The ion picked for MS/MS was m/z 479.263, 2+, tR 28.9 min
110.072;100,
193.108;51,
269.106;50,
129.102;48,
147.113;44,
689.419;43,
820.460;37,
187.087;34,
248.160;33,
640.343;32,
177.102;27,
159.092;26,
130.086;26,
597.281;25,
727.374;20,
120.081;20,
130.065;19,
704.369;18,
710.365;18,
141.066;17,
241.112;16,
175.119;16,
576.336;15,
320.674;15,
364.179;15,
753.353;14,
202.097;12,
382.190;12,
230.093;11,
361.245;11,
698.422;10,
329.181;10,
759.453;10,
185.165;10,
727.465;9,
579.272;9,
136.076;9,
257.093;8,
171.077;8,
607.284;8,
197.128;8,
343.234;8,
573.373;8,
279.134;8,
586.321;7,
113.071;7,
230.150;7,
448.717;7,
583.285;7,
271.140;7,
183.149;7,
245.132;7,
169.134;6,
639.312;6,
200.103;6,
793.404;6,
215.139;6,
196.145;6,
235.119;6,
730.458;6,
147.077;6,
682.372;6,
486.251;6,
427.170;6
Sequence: HMLSQLTK (very strong)
Calculated mass: 956.5113 Da
Intensity explained: 52%
Bonds covered: 6 of 7
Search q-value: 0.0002
Source protein: alpha-1,3-glucan synthase (A0A0F7SQK3)
Protein positions: 1583-1590
Precursor neutral mass: 956.511 Da
Peaks accounted for: imm(H) 110.072 | y1-H2O 129.102 | y1-NH3 130.086 | y1 147.113 | internal LT-H2O 197.128 | internal LT 215.139 | y2-H2O 230.150 | a2 241.112 | internal ML 245.132 | y2 248.160 | b2 269.106 | internal LSQ 329.181 | y3-H2O 343.234 | y3 361.245 | b3-H2O 364.179 | b3 382.190 | y5 576.336 | b5-H2O 579.272 | b5 597.281 | a6 682.372 | y6 689.419 | b6 710.365 | b7-H2O 793.404 | y7 820.460

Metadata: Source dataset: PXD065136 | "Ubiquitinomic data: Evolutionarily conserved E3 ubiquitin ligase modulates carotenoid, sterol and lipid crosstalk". The sample was prepared from Phaffia rhodozyma. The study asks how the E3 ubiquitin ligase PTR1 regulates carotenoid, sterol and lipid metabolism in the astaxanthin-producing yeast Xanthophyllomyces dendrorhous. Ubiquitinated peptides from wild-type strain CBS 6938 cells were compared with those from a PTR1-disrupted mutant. Sample conditions: strain: CBS 6938; genotype: wild type; material: cells; time: 12 h culture; extract: K-ε-GG ubiquitin remnant peptide enrichment. Digestion of the proteins employed trypsin. MS instrument: Q Exactive HF-X | fragmentation: HCD.